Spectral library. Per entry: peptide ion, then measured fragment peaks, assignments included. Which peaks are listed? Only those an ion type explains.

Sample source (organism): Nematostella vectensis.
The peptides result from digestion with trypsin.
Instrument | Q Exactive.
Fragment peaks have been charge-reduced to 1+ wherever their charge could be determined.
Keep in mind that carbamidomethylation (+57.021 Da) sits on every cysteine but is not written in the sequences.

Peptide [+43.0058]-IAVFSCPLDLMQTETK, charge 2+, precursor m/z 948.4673
(228.135,100) b2; (327.203,74) b3; (1175.609,43) y10; (1422.663,38) y12; (474.269,25) b4; (157.097,21) b1;
(1335.620,20) y11; (299.207,18) a3; (965.458,11) y8; (1569.712,9) y13; (850.434,8) y7; (606.307,7) y5;
(478.248,6) y4; (248.160,6) y2; (235.107,5) int FS
Chance of being right: 90%

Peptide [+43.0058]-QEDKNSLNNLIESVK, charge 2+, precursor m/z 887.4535
(1773.900,100) precursor; (129.102,26) y1-H2O; (1230.667,23) y11; (462.256,21) y4; (1116.627,18) y10; (147.113,17) y1;
(333.213,17) y3; (1473.775,12) y13; (172.071,12) b1; (600.283,10) b10²⁺; (916.509,10) y8; (130.086,9) y1-NH3;
(679.884,8) y12²⁺; (575.341,7) y5; (1029.584,7) y9
Chance of being right: 90%